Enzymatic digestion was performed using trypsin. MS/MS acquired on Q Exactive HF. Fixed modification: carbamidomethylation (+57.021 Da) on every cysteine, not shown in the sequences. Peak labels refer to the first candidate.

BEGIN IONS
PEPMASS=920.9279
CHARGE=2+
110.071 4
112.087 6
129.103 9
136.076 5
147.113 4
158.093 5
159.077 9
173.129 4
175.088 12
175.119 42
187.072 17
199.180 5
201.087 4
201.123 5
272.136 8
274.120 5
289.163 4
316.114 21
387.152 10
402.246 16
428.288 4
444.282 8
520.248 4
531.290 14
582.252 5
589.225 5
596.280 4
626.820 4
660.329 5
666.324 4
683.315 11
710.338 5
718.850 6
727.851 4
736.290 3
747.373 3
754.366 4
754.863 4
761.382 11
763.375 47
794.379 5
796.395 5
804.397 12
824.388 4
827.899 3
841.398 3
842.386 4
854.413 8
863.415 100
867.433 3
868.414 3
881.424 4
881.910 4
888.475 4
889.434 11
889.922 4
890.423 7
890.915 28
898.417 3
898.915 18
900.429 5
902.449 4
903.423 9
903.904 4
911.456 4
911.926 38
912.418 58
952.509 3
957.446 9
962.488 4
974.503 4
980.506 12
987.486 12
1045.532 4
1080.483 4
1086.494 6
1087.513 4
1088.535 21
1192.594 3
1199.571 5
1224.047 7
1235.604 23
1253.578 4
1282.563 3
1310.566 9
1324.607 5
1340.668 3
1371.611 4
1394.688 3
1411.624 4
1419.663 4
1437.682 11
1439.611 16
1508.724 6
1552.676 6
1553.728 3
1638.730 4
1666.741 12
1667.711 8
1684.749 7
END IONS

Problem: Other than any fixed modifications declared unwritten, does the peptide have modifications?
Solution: Yes, it has oxidation on W5.

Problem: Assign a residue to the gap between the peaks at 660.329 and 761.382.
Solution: The residue mass of threonine (T) is 101.048, which matches the gap of 101.053.

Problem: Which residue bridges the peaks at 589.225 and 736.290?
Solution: The two peaks differ by 147.065; this matches phenylalanine (F), residue mass 147.068.

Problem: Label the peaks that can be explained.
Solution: [(112.087, "R-NH3 immonium"), (158.093, "y1-NH3"), (159.077, "a2"), (175.119, "y1"), (187.072, "b2"), (201.087, "AE internal"), (272.136, "y2-NH3"), (274.120, "AW[Oxidation] internal"), (289.163, "y2"), (316.114, "b3"), (387.152, "b4"), (402.246, "y3"), (531.290, "y4"), (589.225, "b5"), (626.820, "y10^2"), (660.329, "y5"), (718.850, "y11-H2O^2"), (727.851, "y11^2"), (736.290, "b6"), (754.366, "y12-H2O^2"), (754.863, "y12-NH3^2"), (761.382, "y6"), (763.375, "y12^2"), (827.899, "y13^2"), (854.413, "y14-H2O^2"), (863.415, "y14^2"), (911.926, "precursor-H2O^2"), (912.418, "precursor-NH3^2"), (987.486, "y8-NH3"), (1080.483, "b9"), (1088.535, "y9-NH3"), (1235.604, "y10-NH3"), (1310.566, "b11"), (1411.624, "a12"), (1437.682, "y11-NH3"), (1439.611, "b12"), (1508.724, "y12-NH3"), (1666.741, "b14")]

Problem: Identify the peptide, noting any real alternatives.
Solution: DAEAW[Oxidation]FTSRTEELNR
Match probability: 90%

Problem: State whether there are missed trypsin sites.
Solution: Count: 1. Location: after R9.

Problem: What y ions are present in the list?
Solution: y1, y2, y3, y4, y5, y6, y10, y11, y12, y13 and y14.